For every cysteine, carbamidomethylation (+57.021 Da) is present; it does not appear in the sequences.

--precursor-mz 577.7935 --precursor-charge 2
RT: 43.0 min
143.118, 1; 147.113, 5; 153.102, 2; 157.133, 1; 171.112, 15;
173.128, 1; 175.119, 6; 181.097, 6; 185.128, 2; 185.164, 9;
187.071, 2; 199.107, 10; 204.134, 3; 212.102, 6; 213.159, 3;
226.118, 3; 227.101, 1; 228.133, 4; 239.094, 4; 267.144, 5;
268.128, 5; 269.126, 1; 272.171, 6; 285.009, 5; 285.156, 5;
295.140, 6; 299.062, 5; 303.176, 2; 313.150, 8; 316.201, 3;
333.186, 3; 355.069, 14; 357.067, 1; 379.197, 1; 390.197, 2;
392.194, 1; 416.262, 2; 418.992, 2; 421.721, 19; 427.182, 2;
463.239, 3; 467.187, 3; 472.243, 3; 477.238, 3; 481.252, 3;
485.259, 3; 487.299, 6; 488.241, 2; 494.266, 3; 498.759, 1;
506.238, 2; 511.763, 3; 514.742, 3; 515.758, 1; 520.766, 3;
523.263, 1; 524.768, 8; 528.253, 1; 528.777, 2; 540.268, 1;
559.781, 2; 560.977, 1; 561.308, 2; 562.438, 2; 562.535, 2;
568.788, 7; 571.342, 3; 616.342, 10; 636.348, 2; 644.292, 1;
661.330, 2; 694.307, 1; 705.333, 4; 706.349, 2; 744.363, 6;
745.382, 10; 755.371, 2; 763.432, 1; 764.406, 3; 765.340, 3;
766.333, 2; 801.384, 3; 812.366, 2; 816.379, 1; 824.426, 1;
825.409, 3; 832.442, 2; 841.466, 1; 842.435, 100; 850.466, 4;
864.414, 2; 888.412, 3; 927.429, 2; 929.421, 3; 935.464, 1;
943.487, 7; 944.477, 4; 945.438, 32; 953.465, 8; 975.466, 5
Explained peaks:
y(1) +R: 175.119
y(2) +Q: 303.176
y(3) +I: 416.262
y(4) +A: 487.299
y(5) +E: 616.342
y(6) +Q(deam): 745.382
y(7) +P: 842.435
y(7)^2: 421.721
y(8) +T: 943.487
y(8)^2: 472.243
y(9)^2 +P: 520.766
b(3) +GGP: 212.102
b(4) +T: 313.150
y(7)-18: 824.426
y(7)-17: 825.409
y(8)-18^2: 463.239
y(9)-18^2: 511.763
b(4)-18: 295.140
b(5)-18: 392.194
a(4): 285.156
prec-18^2: 568.788
int(AI-28): 157.133
int(PT-28): 171.112
int(PT-18): 181.097
int(AI): 185.128
int(PT): 199.107
int(PQ(deam)): 227.101
int(PQ(deam)EA): 427.182
int(PQ(deam)EAI): 540.268
Candidates:
* GGPTPQ(deam)EAIQR, confident, 99%
Formula: C48H79N15O18
Precursor error: -0.3 ppm
Matched intensity: 51%
Bond coverage: 9 of 10
Source protein: Charged multivesicular body protein 4b (CHMP4B, Q9H444)
Protein positions: 18-28
Taxon: Homo sapiens

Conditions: Taxonomy: Homo sapiens. Sample details: strain: NB4; material: cells; medium: RPMI-1640; method: label-free nanoLC-MS/MS, Q Exactive, Top10 HCD. Proteins were cut into peptides with trypsin. The peptide ions were fragmented by HCD.